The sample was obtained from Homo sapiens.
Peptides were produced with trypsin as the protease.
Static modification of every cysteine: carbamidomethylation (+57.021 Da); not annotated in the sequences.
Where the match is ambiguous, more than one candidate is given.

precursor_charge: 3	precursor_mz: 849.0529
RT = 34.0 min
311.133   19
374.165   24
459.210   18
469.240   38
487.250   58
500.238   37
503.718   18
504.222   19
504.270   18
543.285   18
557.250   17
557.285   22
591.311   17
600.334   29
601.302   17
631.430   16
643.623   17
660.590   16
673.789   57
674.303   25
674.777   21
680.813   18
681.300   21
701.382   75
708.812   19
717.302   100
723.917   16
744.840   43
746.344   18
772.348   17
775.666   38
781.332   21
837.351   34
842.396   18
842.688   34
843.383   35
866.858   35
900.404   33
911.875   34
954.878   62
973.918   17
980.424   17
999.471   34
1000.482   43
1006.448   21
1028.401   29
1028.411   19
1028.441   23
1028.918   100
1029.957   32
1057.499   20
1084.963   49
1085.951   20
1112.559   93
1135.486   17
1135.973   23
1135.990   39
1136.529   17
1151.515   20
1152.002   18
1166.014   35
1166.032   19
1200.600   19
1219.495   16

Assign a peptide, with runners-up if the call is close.
SKPESNEQVLSCEY(+79.97)ITLNEPK (0.99)

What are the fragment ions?
y4-H2O+	469.240
y4+	487.250
b9++	500.238
y5+	600.334
y10++	673.789
y6+	701.382
y11++	717.302
b13++	744.840
b7+	772.348
parent-NH3+++	843.383
b8+	900.404
b9+	999.471
b9+ 13C	1000.482
b17++	1029.957
y8+	1057.499
b10+	1112.559
b19++	1151.515

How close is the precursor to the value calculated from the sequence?
Error -3.4 ppm vs. calculated m/z 849.0558.

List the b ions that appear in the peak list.
b7, b8, b9, b10, b13, b17 and b19.

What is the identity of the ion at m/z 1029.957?
The peak at m/z 1029.957 comes from b17++, that is, the first 17 residues (SKPESNEQVLSCEYITL), charge 2+.

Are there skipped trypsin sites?
No, none.